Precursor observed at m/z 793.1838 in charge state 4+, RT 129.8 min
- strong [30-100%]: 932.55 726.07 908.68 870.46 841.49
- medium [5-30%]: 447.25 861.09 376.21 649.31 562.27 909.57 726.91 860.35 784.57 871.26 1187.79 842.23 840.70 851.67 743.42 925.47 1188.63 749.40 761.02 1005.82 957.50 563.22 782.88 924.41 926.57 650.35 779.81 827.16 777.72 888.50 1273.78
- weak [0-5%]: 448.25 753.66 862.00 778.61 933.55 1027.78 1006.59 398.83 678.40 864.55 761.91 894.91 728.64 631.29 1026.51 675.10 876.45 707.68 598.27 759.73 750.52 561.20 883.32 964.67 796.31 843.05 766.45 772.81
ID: SSHLPTEVIEK[TMT6plex]PPAVPVSFEFSDAK[TMT6plex]
Confidence: 0.99
Mods: a TMT 6/10/11-plex tag on K11 and a TMT 6/10/11-plex tag on K25; Chemical formula: C140[13C]8H231N31[15N]2O43; Theoretical neutral mass: 3168.7113 Da; Mass error: -1.6 ppm; Cleavages seen: 7 of 24; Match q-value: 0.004; From protein: Microtubule-associated protein 1B (MAP1B, P46821); Residues: 1345-1369
Fragment assignments:
932.55	b24^3+
726.07	b11^2+
870.46	b22^3+
841.49	b21^3+
447.25	y2
376.21	y1
649.31	y4
562.27	y3
860.35	y14^2+
1187.79	b20^2+
925.47	y6
563.22	y3 13C
926.57	y6 13C
650.35	y4 13C
448.25	y2 13C
631.29	y4-H2O
796.31	y5

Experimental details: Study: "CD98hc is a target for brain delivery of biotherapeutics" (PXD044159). The sample material stems from Homo sapiens. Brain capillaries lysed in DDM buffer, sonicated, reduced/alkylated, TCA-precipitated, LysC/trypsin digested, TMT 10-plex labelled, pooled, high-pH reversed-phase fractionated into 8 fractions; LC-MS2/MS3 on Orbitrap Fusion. The digest was prepared with trypsin. Instrument = Orbitrap Fusion; fragmentation = CID. Fragment masses are of low resolution, good to about 0.5 m/z.